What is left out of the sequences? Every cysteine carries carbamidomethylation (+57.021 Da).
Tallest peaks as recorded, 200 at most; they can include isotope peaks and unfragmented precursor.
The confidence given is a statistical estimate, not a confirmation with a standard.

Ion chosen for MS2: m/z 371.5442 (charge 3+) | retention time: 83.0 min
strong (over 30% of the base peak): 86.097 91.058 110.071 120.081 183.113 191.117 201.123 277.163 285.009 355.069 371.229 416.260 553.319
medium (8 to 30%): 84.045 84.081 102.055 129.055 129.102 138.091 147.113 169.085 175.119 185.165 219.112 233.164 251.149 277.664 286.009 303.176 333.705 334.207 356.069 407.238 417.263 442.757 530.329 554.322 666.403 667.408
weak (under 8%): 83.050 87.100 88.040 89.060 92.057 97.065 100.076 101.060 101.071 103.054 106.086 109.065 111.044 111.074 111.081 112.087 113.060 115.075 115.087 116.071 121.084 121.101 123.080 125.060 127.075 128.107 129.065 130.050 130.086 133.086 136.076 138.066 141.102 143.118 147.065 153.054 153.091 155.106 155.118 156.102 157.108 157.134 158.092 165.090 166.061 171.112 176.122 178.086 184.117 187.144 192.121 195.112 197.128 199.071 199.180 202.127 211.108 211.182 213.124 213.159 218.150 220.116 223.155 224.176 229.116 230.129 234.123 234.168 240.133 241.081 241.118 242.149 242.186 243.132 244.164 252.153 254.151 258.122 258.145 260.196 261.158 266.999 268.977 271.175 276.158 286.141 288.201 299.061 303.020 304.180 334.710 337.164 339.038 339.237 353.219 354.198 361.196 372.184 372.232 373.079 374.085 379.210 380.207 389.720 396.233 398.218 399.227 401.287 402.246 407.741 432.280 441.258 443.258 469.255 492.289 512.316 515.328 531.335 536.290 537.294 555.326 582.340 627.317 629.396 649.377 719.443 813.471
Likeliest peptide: EVAFIHIQR (confidence 0.99)
Modified residues: none | Formula: C51H81N15O13 | Monoisotopic mass: 1111.6138 Da | Error: -2.7 ppm | Explained intensity: 50% | Bonds covered: 8 of 8 | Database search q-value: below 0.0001 | Protein match: Apical junction component 1 homolog (Ajm1, A2AJA9) | Location: 894-902 | Measured neutral mass: 1111.611 Da
Fragment annotation:
84.045: E-H2O immonium
86.097: L/I immonium
87.100: L/I immonium 13C
101.071: Q immonium
102.055: a1
110.071: H immonium
111.074: H immonium 13C
112.087: R-NH3 immonium
120.081: F immonium
121.084: F immonium 13C
143.118: internal-VA-CO
157.108: y1-H2O
158.092: y1-NH3
171.112: internal-VA
175.119: y1
176.122: y1 13C
191.117: internal-AF-CO
192.121: internal-AF-CO 13C
201.123: a2
202.127: a2 13C
211.108: b2-H2O
219.112: internal-AF
220.116: internal-AF 13C
223.155: internal-IH-CO
229.116: b2
233.164: internal-FI-CO
234.168: internal-FI-CO 13C
242.149: internal-IQ
251.149: internal-IH
252.153: internal-IH 13C
261.158: internal-FI
277.163: y4++
277.664: y4++ 13C
303.176: y2
304.180: y2 13C
333.705: y5++
334.207: y5++ 13C
334.710: y5++ 13C2
379.210: internal-HIQ
398.218: internal-FIH
407.238: y6++
407.741: y6++ 13C
416.260: y3
417.263: y3 13C
442.757: y7++
443.258: y7++ 13C
469.255: internal-AFIH
492.289: y8++
536.290: y4-NH3
537.294: y4-NH3 13C
553.319: y4
554.322: y4 13C
555.326: y4 13C2
649.377: y5-NH3
666.403: y5
667.408: y5 13C
813.471: y6

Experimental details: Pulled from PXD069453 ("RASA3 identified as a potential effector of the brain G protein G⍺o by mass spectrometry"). Species of origin: Mus musculus. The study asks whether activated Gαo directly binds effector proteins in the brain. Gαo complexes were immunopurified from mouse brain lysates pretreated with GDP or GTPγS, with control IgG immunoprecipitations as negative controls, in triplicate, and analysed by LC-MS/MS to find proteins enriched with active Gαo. Experimental condition: material: whole brain lysate immunoprecipitate; treatment: anti-Gαo IP, GTPγS; dose: 100 µM nucleotide; extract: gel plug in-gel tryptic digest. Digestion was done with trypsin. Instrument of acquisition: Q Exactive Plus.